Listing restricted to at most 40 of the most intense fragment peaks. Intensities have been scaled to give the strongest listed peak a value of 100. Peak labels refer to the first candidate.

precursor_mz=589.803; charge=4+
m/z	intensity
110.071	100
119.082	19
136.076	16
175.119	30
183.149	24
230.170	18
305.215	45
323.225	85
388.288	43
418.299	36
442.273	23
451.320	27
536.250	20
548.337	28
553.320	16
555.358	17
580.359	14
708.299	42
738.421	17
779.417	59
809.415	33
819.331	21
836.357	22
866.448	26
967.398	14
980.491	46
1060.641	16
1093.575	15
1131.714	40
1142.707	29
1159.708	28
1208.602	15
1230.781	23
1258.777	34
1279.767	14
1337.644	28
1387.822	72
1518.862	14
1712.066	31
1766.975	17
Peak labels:
175.119 → y1 +R
553.320 → y4 +HIQ
779.417 → y6 +PE
866.448 → y7 +S
980.491 → y8 +N
1093.575 → y9 +I
1208.602 → y10 +D
1337.644 → y11 +E
809.415 → b4
110.071 → imm H
305.215 → whole tag
Possible identities:
- TC(+57.02)K(+304.21)DPIEDINSPEHIQR (0.99)
Mods: carbamidomethylation on C2 and a TMTpro tag on K3 | Bond coverage: 9 of 16 | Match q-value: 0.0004 | Protein match: Gamma-aminobutyric acid type B receptor subunit 2 (Gabbr2, O88871) | Order not fixed by the main ion series: T1-D4, P5-I6, P12-E13, H14-Q16

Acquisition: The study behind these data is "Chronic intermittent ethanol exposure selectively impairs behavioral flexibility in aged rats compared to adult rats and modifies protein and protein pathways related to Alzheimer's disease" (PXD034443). Species of origin: Rattus norvegicus. The digesting enzyme was trypsin. Recorded on Q Exactive HF.